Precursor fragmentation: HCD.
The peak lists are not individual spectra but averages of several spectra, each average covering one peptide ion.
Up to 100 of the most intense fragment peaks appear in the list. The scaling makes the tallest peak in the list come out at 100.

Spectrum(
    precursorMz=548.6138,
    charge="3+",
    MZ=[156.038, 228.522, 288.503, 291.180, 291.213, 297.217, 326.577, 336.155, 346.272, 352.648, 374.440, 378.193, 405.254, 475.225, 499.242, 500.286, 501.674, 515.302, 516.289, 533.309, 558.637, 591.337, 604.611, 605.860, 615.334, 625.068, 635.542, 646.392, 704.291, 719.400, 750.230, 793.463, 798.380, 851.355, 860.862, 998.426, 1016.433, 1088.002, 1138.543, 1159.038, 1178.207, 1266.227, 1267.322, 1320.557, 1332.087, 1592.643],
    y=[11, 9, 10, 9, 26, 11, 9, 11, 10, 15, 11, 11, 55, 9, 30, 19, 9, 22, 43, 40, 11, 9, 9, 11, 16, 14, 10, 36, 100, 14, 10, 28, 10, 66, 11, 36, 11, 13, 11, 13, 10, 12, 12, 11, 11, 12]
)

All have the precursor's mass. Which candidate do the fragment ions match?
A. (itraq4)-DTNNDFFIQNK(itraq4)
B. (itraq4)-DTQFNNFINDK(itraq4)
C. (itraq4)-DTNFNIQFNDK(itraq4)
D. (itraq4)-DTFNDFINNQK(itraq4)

Choose A, (itraq4)-DTNNDFFIQNK(itraq4). Matched b and y ions per candidate: 9 for A, 1 for B, 2 for C and 2 for D.

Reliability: confident
Fragment matches:
704.291	b5
851.355	b6
405.254	y2
516.289	y3-NH3
533.309	y3
998.426	b7
646.392	y4
793.463	y5
291.213	y1
515.302	y3-H2O
475.225	b3